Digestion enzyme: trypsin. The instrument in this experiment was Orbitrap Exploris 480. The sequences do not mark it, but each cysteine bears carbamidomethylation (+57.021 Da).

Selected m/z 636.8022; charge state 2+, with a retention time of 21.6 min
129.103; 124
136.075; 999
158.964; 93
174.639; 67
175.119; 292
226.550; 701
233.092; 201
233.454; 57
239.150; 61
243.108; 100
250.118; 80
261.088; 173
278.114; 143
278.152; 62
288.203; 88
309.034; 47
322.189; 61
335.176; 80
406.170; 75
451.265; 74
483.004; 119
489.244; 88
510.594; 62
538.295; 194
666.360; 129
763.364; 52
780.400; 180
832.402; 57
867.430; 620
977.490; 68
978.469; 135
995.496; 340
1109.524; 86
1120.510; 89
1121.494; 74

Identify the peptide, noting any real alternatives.
1) YNQSNQSYLR	0.99

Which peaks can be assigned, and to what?
136.075 [imm Y], 175.119 [y1], 243.108 [internal-NQ], 250.118 [a2], 261.088 [b2-NH3], 278.114 [b2], 288.203 [y2], 406.170 [b3], 451.265 [y3], 489.244 [y8-H2O++], 538.295 [y4], 666.360 [y5], 763.364 [y6-NH3], 780.400 [y6], 867.430 [y7], 977.490 [y8-H2O], 978.469 [y8-NH3], 995.496 [y8], 1109.524 [y9]

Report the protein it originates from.
Vesicle tethering protein Uso1/P115-like head domain-containing protein (DAEQUDRAFT_248604, A0A165QMK4, Daedalea quercina), residues 239 to 248; it is shared, with other genes numbering 1.

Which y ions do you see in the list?
y1, y2, y3, y4, y5, y6, y7, y8 and y9.

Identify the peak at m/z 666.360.
The peak at m/z 666.360 is the ion y5, which here means the last 5 residues (QSYLR), charge 1+.